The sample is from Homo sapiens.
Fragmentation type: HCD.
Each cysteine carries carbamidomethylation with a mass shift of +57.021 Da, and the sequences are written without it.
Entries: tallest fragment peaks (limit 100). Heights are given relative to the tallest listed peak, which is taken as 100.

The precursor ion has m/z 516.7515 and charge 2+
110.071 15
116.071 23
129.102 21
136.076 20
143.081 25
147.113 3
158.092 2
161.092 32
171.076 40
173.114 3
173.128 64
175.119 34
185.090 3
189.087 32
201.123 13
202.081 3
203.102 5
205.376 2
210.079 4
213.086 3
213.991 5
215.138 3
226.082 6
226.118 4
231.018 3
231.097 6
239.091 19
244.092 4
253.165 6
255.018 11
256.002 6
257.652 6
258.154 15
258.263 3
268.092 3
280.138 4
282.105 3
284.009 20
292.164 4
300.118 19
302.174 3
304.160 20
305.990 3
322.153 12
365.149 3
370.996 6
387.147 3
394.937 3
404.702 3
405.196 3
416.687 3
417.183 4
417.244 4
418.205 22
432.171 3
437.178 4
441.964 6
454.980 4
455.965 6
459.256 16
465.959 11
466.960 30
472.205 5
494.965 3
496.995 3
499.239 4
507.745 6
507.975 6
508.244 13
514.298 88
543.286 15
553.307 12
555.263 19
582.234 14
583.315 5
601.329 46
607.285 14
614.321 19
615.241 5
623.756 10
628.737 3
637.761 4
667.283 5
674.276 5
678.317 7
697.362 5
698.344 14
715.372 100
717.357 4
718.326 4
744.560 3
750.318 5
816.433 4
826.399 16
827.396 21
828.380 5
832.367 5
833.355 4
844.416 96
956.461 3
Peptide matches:
* STENSPIER - 0.99
Mods: none
Elemental formula: C41H69N13O18
Calculated monoisotopic mass: 1031.4884 Da
Mass error: +0.1 ppm
Matched intensity: 49%
Protein match: Voltage-dependent L-type calcium channel subunit beta-4 (CACNB4, O00305)
Position in protein: 444-452
Organism: Homo sapiens
Neutral mass: 1031.488 Da
Residues the ladder does not order: S1-T2
Fragment annotation: 175.119 (y1); 304.160 (y2); 417.244 (y3); 514.298 (y4); 257.652 (y4 2+); 601.329 (y5); 715.372 (y6); 844.416 (y7); 189.087 (b2); 432.171 (b4); 158.092 (y1-NH3); 583.315 (y5-H2O); 292.164 (y5-H2O 2+); 697.362 (y6-H2O); 698.344 (y6-NH3); 826.399 (y7-H2O); 827.396 (y7-NH3); 171.076 (b2-H2O); 300.118 (b3-H2O); 161.092 (a2); 507.745 (p-H2O 2+); 185.090 (internal SP); 202.081 (internal NS); 203.102 (internal TE-CO); 213.086 (internal TE-H2O); 226.082 (internal EN-H2O); 231.097 (internal TE); 244.092 (internal EN)